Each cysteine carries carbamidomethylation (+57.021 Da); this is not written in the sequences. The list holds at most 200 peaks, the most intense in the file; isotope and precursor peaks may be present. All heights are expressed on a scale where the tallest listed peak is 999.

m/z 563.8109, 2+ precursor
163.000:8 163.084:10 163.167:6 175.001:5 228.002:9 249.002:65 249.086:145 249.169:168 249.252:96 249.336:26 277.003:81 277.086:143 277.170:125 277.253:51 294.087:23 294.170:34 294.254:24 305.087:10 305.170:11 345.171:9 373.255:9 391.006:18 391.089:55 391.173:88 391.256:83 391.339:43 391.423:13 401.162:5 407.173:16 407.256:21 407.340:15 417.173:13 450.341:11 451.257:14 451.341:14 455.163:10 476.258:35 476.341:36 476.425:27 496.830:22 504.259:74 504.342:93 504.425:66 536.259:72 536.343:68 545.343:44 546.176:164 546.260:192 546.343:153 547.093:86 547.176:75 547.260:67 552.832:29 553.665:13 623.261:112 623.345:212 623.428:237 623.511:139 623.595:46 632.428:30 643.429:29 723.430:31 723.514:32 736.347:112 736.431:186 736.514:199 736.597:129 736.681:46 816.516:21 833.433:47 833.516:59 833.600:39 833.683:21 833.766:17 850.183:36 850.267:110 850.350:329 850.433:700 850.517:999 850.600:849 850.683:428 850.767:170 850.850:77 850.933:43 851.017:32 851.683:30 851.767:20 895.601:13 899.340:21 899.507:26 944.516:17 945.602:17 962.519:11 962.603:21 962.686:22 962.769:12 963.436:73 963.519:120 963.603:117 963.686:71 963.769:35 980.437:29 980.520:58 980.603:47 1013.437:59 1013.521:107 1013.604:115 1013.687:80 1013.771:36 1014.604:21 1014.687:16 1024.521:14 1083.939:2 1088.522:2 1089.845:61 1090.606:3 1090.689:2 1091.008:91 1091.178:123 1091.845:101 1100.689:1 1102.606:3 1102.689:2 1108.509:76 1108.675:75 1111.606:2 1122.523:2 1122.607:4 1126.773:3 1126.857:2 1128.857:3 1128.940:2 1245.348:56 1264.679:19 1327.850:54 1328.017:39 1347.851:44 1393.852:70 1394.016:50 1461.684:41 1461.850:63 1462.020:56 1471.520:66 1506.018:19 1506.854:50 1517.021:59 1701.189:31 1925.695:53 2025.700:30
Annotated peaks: 294.17 = y2 +FK | 407.26 = y3 +L | 623.35 = y5 +SE | 736.43 = y6 +L | 850.43 = y7 +N | 1013.52 = y8 +Y | 504.26 = b4 | 833.43 = b7 +SEL | 980.52 = b8 +F | 962.52 = b8-H2O | 963.52 = b8-NH3 | 249.17 = a2
Matches:
1. IYNLSELFK (0.99)
Mods: none
Formula: C54H83N11O15
Share of listed intensity explained: 16%
Bonds covered: 7 of 8
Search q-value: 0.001
Specificity: one end was not made by the enzyme

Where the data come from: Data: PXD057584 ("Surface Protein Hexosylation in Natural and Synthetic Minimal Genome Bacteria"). The study's record names Mycoplasmoides genitalium G37 and Mycoplasma mycoides subsp. capri str. GM12. Conditions of this sample: strain: JCVI-Syn3A; material: membrane-enriched cell fraction; genotype: synthetic minimal genome; medium: SP4 medium with 3 mg/mL maltose; time: stationary phase; extract: trypsin/Lys-C digest, C18 cleanup. The protein sample was treated with trypsin for digestion. The instrument was LTQ Orbitrap Velos Pro.